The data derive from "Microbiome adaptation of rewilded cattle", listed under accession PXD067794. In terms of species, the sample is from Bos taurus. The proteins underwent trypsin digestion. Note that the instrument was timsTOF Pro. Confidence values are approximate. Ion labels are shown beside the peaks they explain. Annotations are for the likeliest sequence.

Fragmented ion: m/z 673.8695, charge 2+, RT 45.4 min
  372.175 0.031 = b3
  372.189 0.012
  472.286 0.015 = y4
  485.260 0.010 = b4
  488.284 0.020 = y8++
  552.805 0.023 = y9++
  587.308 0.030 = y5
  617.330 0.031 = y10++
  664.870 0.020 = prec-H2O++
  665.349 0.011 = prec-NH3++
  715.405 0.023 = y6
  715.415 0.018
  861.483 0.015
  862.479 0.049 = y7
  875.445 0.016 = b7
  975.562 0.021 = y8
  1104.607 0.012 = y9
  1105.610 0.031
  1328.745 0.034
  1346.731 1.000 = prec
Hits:
  IEELFKDLSPR: 99%
Theoretical neutral mass: 1345.7242 Da
Bonds covered: 7 of 10
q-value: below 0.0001
Order taken from the database: L8-R11